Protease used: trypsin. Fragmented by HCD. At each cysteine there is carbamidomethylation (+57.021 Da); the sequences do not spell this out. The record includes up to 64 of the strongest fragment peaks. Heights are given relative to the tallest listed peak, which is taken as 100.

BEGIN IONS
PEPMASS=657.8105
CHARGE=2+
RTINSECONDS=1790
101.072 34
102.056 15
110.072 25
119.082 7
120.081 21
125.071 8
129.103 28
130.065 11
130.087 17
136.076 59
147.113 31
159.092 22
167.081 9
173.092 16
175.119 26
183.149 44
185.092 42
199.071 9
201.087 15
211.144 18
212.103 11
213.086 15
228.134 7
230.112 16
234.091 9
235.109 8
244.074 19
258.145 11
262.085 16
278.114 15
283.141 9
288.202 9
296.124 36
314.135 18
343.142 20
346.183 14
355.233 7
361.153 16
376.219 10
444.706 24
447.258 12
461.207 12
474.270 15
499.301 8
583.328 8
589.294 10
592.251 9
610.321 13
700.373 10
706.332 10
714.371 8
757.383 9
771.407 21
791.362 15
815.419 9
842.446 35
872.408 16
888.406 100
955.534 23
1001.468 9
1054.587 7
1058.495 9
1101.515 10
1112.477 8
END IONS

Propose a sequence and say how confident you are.
ESPLPSDDGELR [90%]

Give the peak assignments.
102.056 [a1], 175.119 [y1], 199.071 [b2-H2O], 288.202 [y2], 296.124 [b3-H2O], 314.135 [b3], 444.706 [y8 2+], 474.270 [y4], 589.294 [y5], 888.406 [y8]
Likely interfering peptide: DPTQDFYATQK [z=2] - 147.113 [y1], 213.086 [b2], 376.219 [y3], 447.258 [y4], 610.321 [y5], 757.383 [y6], 1101.515 [y9]